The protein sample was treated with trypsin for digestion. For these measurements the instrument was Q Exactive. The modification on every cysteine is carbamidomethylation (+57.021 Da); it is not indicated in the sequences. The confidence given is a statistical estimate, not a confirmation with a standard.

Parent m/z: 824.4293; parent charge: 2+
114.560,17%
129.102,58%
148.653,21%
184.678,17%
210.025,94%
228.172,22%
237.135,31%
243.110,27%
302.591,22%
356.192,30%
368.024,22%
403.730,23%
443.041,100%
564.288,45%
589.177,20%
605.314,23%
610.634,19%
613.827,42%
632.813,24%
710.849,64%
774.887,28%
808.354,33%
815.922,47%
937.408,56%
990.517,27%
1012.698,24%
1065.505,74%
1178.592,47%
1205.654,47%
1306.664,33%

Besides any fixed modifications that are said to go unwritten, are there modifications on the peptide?
No, there is none to report.

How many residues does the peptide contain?
The peptide has 14 residues.

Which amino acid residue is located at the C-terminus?
Arginine, i.e. R.

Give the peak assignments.
808.35 y7 | 937.41 y8 +E | 1065.51 y9 +K | 1178.59 y10 +L | 1306.66 y11 +Q | 710.85 y12²⁺ +N | 774.89 y13²⁺ +K | 228.17 b2 +VK | 815.92 prec-NH3²⁺ | 356.19 internal-NQL

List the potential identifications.
VKNQLKETTEAACR
P(correct): 99%

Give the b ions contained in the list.
b2.

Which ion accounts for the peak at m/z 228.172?
At m/z 228.172 the ion is b2, which denotes the first 2 residues (VK), charge 1+.

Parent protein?
Glutathione S-transferase kappa 1 (GSTK1, Q9Y2Q3, Homo sapiens), residues 164 to 177.